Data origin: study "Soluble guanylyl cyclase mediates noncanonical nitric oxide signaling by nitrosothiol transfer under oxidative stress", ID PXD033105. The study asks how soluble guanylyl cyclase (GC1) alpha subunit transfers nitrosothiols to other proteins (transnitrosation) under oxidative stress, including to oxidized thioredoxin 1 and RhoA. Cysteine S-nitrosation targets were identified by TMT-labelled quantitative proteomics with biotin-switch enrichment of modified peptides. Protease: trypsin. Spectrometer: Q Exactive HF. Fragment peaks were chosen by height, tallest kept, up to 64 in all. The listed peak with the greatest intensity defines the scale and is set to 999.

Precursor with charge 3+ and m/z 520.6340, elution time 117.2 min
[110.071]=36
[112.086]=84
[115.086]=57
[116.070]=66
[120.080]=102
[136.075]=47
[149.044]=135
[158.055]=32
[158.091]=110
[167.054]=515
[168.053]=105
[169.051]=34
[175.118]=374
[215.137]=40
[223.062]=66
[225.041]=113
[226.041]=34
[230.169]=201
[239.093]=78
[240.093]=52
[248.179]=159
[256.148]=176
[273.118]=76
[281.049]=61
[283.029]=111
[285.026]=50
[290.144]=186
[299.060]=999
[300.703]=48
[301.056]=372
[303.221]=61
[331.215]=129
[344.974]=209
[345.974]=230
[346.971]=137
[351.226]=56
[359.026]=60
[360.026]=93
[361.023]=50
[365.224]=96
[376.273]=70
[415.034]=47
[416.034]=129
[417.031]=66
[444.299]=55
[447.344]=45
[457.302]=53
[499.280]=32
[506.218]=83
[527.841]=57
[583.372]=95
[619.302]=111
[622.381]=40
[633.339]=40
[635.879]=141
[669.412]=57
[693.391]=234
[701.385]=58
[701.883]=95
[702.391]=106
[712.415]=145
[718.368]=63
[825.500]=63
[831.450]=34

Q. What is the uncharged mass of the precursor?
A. 1558.880 Da, found by subtracting 1.00728 from the m/z and multiplying the difference by 3.

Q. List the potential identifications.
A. [TMT6plex]-TIREIVLSEDR (99%)

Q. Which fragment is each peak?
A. 175.12 = y1+; 290.14 = y2+; 506.22 = y4+; 619.30 = y5+; 718.37 = y6+; 831.45 = y7+; 331.22 = b1+; 444.30 = b2+; 300.70 = b3++; 365.22 = b4++; 527.84 = b7++; 635.88 = b9++; 693.39 = b10++; 158.09 = y1-NH3+; 273.12 = y2-NH3+; 583.37 = b3-NH3+; 712.42 = b4-NH3+; 825.50 = b5-NH3+; 303.22 = a1+; 112.09 = imm. R-NH3; 230.17 = cleaved tag

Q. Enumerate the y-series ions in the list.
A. y1, y2, y4, y5, y6 and y7.

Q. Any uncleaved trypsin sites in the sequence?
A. Yes, 1; the enzyme did not cut after R3.

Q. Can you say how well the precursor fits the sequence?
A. The computed m/z is 520.6367; the error is therefore -5.1 ppm.